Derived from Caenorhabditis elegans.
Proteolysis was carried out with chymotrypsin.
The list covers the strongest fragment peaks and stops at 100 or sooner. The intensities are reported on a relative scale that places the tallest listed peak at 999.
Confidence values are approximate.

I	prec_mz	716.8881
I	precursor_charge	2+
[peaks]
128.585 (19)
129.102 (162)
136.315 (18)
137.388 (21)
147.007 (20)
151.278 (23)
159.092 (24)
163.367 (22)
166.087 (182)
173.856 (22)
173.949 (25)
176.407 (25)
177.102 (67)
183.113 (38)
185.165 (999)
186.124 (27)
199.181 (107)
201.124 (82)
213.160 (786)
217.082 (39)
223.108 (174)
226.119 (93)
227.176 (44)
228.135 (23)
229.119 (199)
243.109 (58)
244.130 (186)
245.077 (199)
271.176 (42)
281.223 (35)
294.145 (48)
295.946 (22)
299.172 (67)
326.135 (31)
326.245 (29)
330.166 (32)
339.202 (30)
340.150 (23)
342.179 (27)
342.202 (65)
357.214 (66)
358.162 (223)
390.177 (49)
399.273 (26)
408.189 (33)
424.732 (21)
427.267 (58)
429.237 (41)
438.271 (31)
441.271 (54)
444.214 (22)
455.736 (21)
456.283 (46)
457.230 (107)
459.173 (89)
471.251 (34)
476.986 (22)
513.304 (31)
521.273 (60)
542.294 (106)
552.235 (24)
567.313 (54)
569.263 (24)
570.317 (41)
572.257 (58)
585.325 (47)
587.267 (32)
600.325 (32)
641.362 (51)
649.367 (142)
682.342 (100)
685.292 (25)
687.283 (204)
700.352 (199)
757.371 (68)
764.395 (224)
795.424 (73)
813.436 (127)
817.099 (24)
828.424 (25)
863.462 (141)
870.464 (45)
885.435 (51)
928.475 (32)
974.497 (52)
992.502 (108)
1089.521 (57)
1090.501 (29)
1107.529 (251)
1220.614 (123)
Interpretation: VLIDEVDKIGGAGF, probability 0.99
Mods: none
Calculated monoisotopic mass: 1431.7609 Da
Protein: Lon protease homolog, mitochondrial (lonp-1, O44952)
Residues: 576-589
Peak labels:
185.165,a2
213.160,b2
1107.529,y11
764.395,y8
358.162,internal IDE
245.077,internal DE
229.119,internal ID
244.130,internal DK
166.087,y1
223.108,y2
649.367,y7
863.462,y9
1220.614,y12
992.502,y10
457.230,internal IDEV
199.181,internal LI-CO
459.173,internal DEVD
201.124,internal ID-CO
299.172,internal IGGA
357.214,internal DKI
342.202,internal LID
521.273,y6
243.109,internal GGAG
1089.521,y11-H2O
441.271,b4
974.497,y10-H2O
294.145,y3
456.283,internal VDKI
227.176,internal LI
570.317,b5
217.082,internal DE-CO
408.189,y5
1090.501,y11-NH3
326.245,b3
340.150,internal IDE-H2O
228.135,internal IGG